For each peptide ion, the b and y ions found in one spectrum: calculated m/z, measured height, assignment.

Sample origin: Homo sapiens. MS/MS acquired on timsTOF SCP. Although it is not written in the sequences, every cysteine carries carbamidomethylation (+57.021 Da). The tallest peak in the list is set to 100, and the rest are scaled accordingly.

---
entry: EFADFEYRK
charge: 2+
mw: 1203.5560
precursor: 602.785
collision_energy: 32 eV
msms:
  277.118: 62  # b2
  303.214: 39  # y2
  348.155: 55  # b3
  463.182: 53  # b4
  466.277: 100  # y3
  595.320: 72  # y4
  742.388: 26  # y5
  857.415: 53  # y6
  928.452: 44  # y7
  1075.521: 25  # y8

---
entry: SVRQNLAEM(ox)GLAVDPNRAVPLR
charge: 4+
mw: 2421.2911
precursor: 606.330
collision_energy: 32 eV
msms:
  293.159: 71  # b5++
  461.783: 100  # y8++
  585.310: 76  # b5
  604.349: 44  # y11++
  689.402: 66  # y13++
  698.394: 13  # b6
  762.919: 65  # y14++
  898.474: 23  # b8

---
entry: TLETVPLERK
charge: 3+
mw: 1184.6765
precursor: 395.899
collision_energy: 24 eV
msms:
  303.214: 27  # y2
  321.700: 26  # y5++
  371.235: 34  # y6++
  432.257: 19  # y3
  445.229: 11  # b4
  545.341: 17  # y4
  642.393: 100  # y5
  741.462: 17  # y6
  842.509: 17  # y7
  971.552: 22  # y8

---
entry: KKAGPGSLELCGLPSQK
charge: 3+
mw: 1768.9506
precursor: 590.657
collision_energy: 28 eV
msms:
  370.227: 52  # b8++
  434.748: 91  # b9++
  451.742: 62  # y8++
  459.256: 76  # y4
  491.290: 57  # b10++
  516.263: 60  # y9++
  539.330: 55  # b6
  571.305: 61  # b11++
  572.340: 33  # y5
  599.816: 42  # b12++
  626.362: 100  # b7
  629.362: 21  # y6
  656.358: 75  # b13++
  693.358: 6  # y13++
  739.446: 43  # b8
  748.401: 23  # b15++
  789.392: 49  # y7
  812.430: 83  # b16++
  868.489: 61  # b9
  902.476: 48  # y8
  1031.519: 38  # y9